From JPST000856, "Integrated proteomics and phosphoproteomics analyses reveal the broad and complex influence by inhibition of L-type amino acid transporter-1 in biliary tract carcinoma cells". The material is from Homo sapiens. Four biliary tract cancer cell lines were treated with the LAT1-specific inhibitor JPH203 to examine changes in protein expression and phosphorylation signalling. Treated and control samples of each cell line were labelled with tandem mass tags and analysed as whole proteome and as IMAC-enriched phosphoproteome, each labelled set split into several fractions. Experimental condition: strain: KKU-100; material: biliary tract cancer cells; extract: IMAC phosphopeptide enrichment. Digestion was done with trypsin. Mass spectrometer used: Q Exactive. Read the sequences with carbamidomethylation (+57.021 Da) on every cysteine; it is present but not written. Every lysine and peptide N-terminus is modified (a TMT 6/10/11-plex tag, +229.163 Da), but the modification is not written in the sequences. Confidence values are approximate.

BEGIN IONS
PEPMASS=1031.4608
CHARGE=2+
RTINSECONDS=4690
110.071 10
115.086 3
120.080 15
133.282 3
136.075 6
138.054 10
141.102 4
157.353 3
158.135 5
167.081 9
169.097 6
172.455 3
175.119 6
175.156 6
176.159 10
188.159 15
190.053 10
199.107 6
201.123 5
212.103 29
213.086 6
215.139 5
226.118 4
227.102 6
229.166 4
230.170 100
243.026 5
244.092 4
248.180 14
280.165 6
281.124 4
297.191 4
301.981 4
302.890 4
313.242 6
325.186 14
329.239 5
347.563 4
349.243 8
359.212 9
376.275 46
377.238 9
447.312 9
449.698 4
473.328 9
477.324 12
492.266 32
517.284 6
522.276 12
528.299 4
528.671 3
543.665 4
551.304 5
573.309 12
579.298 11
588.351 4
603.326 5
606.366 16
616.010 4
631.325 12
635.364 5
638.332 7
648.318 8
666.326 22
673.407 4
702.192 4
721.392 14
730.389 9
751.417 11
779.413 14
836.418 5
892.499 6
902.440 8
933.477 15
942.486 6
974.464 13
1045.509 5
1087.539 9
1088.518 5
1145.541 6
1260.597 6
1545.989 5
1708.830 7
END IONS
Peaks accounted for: immonium F = 120.080 | tag ion = 230.170 | a1 = 349.243 | y1 = 376.275 | b1 = 377.238 | y2 = 477.324 | b2 = 492.266 | a3 = 551.304 | b3 = 579.298 | y3-H2O = 588.351 | y3 = 606.366 | a4 = 638.332 | b4-H2O = 648.318 | b4 = 666.326 | y4 = 721.392 | a5 = 751.417 | b5 = 779.413 | y5 = 836.418 | b6 = 892.499
Top hit: FDSSLLS[Phospho]S[Phospho]DDETK
Estimated probability: 99%
Modified residues: phosphorylation on S7 and phosphorylation on S8 | Monoisotopic mass: 2060.8998 Da | Mass error: +3.5 ppm | Share of listed intensity explained: 44% | Bonds covered: 11 of 12 | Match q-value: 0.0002 | Protein match: DNA excision repair protein ERCC-5 (ERCC5, P28715) | Location: 556-568 | Residues whose order the peaks leave open: none